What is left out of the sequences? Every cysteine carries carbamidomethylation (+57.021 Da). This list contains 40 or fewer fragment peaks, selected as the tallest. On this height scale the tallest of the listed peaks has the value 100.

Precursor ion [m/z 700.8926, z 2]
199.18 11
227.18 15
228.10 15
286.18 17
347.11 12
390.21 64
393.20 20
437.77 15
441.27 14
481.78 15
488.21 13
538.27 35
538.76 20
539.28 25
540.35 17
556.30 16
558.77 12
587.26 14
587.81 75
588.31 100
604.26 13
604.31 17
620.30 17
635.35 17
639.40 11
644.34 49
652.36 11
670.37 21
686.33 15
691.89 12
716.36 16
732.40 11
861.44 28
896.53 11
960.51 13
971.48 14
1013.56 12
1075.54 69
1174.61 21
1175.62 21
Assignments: 390.21 [y3]; 604.31 [y5]; 732.40 [y6]; 861.44 [y7]; 960.51 [y8]; 1075.54 [y9]; 538.27 [y9++]; 1174.61 [y10]; 587.81 [y10++]; 644.34 [y11++]; 227.18 [b2]; 441.27 [b4]; 540.35 [b5]; 896.53 [b8]; 488.21 [y4-NH3]; 635.35 [y11-H2O++]; 199.18 [a2]; 691.89 [prec-H2O++]; 588.31 [y10++ isotope]; 1175.62 [y10 isotope]
Match: ILVDVEKVDWGK
How sure: confident
Competing matches: none
Modified residues: none
Molecular formula: C65H105N15O19
Monoisotopic mass: 1399.7711 Da
Precursor error: -0.3 ppm
Intensity explained: 66%
Backbone bonds with an ion: 9 of 11
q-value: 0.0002
Order not shown by the fragments: W10-K12

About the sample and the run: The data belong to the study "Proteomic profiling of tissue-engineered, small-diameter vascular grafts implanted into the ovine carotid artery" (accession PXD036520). Organism of origin: Ovis aries. Protein cleavage by trypsin. The measurements were made on timsTOF Pro.